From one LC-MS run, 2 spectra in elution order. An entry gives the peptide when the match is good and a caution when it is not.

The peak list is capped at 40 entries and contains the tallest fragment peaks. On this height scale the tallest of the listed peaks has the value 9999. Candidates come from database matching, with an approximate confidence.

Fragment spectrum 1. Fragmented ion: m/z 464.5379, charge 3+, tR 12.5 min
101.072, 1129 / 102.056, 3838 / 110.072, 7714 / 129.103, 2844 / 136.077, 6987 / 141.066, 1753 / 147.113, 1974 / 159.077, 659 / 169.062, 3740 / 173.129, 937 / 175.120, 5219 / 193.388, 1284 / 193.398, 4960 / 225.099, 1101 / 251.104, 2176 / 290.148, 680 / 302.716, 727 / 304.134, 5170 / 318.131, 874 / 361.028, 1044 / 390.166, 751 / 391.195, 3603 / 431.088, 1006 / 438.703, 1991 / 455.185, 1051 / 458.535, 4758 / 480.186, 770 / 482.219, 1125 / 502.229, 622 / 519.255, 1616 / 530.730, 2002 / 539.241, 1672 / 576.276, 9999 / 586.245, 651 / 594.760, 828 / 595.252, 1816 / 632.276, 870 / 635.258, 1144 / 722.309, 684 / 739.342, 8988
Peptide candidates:
1. QGQ[Deamidated]NSHYGQTDR (weak)
2. Q[Deamidated]GQNSHYGQTDR (weak)
What each peak is (best match):
101.072	a(1)
110.072	imm H
136.077	imm Y
169.062	b(2)-NH3
175.120	y(1)
225.099	internal SH
290.148	y(2)
318.131	b(6)-H2O²⁺
391.195	y(3)
438.703	y(7)²⁺
458.535	precursor-H2O³⁺
482.219	y(8)²⁺
502.229	y(4)-NH3
519.255	y(4)
530.730	y(9)-NH3²⁺
539.241	y(9)²⁺
576.276	y(5)
594.760	y(10)-H2O²⁺
595.252	y(10)-NH3²⁺
632.276	y(11)²⁺
635.258	b(6)-H2O
722.309	y(6)-NH3
739.342	y(6)

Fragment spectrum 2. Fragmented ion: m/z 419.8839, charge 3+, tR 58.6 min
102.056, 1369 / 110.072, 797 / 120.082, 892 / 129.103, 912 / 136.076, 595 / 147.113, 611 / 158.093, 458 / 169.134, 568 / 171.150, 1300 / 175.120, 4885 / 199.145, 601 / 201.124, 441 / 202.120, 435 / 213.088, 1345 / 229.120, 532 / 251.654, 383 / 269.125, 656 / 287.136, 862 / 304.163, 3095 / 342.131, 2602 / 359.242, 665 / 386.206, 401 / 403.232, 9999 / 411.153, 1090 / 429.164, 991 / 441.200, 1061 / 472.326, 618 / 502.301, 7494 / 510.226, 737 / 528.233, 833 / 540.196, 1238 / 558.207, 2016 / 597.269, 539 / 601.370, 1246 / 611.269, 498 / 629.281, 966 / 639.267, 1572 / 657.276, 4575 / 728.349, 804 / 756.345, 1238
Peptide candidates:
1. VPDESEVVVER (very strong)
Theoretical neutral mass: 1256.6248 Da
What each peak is:
102.056	imm E
158.093	y(1)-NH3
169.134	a(2)
171.150	internal VV-CO
175.120	y(1)
199.145	internal VV
201.124	internal EV-CO
202.120	y(3)²⁺
213.088	internal PD
229.120	internal EV
251.654	y(4)²⁺
287.136	y(2)-NH3
304.163	y(2)
342.131	internal PDE
386.206	y(3)-NH3
403.232	y(3)
429.164	internal PDES
441.200	b(4)
502.301	y(4)
510.226	b(5)-H2O
528.233	b(5)
558.207	internal PDESE
601.370	y(5)
629.281	a(6)
639.267	b(6)-H2O
657.276	b(6)
728.349	a(7)
756.345	b(7)

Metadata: Sample from Homo sapiens. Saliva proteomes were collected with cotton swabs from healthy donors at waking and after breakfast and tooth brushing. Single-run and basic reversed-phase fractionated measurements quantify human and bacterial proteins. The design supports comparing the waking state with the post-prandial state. The sample: material: saliva; clinical group: healthy. The protein sample was treated with trypsin for digestion. Acquired with HCD fragmentation.